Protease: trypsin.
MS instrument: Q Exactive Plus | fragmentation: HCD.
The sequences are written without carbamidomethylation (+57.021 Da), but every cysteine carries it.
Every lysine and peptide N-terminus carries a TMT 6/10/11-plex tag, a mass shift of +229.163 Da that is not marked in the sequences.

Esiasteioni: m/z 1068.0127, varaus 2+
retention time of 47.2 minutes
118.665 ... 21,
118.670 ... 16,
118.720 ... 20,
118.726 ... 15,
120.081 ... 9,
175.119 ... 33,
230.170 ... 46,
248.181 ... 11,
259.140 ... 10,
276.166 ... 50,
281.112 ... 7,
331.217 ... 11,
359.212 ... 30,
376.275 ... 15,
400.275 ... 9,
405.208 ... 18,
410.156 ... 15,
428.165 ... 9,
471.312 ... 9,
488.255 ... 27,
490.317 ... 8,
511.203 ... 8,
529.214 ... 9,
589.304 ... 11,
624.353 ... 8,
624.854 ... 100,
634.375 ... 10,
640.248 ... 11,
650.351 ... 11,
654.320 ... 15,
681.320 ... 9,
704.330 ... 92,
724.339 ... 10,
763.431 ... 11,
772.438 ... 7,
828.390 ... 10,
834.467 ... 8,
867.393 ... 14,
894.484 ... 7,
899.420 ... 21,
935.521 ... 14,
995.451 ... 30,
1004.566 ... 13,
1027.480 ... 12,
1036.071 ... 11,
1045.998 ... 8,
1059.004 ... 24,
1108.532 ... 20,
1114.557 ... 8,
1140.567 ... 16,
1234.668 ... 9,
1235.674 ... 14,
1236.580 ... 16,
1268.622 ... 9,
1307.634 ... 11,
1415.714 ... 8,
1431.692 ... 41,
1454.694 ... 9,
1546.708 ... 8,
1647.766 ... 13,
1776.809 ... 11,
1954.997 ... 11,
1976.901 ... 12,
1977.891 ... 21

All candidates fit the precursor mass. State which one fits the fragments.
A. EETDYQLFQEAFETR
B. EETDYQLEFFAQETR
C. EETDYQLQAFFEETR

Answer: C
For the b and y ions, the match counts are 17 for A, 17 for B and 22 for C.

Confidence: 99%
Explained peaks: {"120.081": "imm(F)", "175.119": "y1", "230.170": "whole tag", "259.140": "y2-NH3", "276.166": "y2", "331.217": "a1", "359.212": "b1", "405.208": "y3", "488.255": "b2", "589.304": "b3", "681.320": "y5", "704.330": "b4", "828.390": "y6", "867.393": "b5", "899.420": "y7", "995.451": "b6", "1027.480": "y8", "1059.004": "prec-H2O 2+", "1108.532": "b7", "1140.567": "y9", "1268.622": "y10", "1307.634": "b9", "1431.692": "y11", "1454.694": "b10", "1546.708": "y12", "1647.766": "y13", "1776.809": "y14"}